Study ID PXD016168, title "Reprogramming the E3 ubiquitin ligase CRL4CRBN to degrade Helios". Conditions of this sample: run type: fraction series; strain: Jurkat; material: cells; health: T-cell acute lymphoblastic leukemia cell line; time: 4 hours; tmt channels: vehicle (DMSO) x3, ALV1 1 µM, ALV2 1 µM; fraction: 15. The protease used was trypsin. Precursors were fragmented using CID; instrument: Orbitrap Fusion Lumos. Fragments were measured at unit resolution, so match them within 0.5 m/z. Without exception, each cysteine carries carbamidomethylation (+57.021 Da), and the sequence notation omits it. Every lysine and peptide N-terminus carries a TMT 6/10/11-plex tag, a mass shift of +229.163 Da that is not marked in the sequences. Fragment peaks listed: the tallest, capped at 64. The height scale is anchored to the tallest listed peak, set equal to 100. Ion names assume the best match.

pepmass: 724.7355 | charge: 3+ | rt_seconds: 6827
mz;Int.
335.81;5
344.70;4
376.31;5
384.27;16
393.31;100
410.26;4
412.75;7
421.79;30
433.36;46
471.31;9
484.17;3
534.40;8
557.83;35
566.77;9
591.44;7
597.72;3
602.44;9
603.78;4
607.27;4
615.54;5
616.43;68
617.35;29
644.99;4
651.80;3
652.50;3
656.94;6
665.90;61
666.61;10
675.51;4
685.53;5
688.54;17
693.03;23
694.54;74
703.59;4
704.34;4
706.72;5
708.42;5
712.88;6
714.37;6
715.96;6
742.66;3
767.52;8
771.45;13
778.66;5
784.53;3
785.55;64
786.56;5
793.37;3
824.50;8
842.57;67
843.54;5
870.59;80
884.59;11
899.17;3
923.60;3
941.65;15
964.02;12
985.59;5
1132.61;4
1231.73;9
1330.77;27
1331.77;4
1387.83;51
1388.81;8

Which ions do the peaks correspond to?
y1 +K 376.31, y2 +G 433.36, y3 +T 534.40, y4 +G 591.44, y5 +P 688.54, y6 +P 785.55, y6^2 393.31, y7 +G 842.57, y7^2 421.79, y8 +V 941.65, y11^2 +TM[Oxidation]V 644.99, y14^2 +PGL 778.66, b5 714.37, b6 +G 771.45, b7 +L 884.59, b8 +T 985.59, b9 +M[Oxidation] 1132.61, b9^2 566.77, b10 +V 1231.73, b10^2 616.43, b11 +V 1330.77, b11^2 665.90, b12 +G 1387.83, b12^2 694.54, b16^2 870.59, y6-H2O 767.52, y7-H2O 824.50, y8-H2O 923.60, b9-H2O^2 557.83, b11-H2O^2 656.94, b12-H2O^2 685.53, b3-H2O or y8^2 471.31, y6 iso1 786.56, y7 iso1 843.54, b11 iso1 1331.77, b12 iso1 1388.81

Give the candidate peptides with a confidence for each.
AGMQPGLTM[Oxidation]VVGPPGTGK
Match confidence: confident

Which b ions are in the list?
b5, b6, b7, b8, b9, b10, b11, b12 and b16.